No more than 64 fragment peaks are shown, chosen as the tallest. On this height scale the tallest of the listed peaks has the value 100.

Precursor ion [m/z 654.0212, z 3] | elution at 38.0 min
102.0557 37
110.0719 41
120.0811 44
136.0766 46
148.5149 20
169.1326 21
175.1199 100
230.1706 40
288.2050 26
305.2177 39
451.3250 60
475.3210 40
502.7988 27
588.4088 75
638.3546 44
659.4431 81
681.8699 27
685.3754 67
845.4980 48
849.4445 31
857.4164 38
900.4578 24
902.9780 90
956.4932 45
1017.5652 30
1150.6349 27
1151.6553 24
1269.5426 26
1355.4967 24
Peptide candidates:
#1 [TMTpro]-RIVESDVGDSFYIR	0.90
Mods: a TMTpro tag on the N-terminus
Precursor error: +1.6 ppm
Intensity explained: 43%
Bond coverage: 6 of 13
Source protein: Tight junction protein 1 (Tjp1, P39447)
Observed mass: 1959.042 Da
Stretches of unproven order: R1-D6, G8-D9, F11-Y12
Peak labels:
102.0557 37 Imm-E
110.0719 41 none
120.0811 44 Imm-F
136.0766 46 Imm-Y
148.5149 20 none
169.1326 21 none
175.1199 100 y1
230.1706 40 none
288.2050 26 y2
305.2177 39 whole tag
451.3250 60 none
475.3210 40 none
502.7988 27 b6^2
588.4088 75 none
638.3546 44 b9^2
659.4431 81 none
681.8699 27 b10^2
685.3754 67 y5
845.4980 48 none
849.4445 31 none
857.4164 38 y7
900.4578 24 none
902.9780 90 none
956.4932 45 y8
1017.5652 30 none
1150.6349 27 none
1151.6553 24 none
1269.5426 26 none
1355.4967 24 none

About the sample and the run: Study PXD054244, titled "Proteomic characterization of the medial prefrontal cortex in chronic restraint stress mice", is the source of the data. The sample was sourced from Mus musculus. Chronic restraint stress was used to model depression in mice, and proteins of the medial prefrontal cortex were compared between stressed and control mice by TMT-labelled quantitative proteomics. Differential proteins were analysed for functional enrichment, pointing to synaptic function, autophagy and Wnt2b/beta-catenin signalling. Sample conditions: material: medial prefrontal cortex. The proteins were cleaved with trypsin. Run on Orbitrap Fusion Lumos.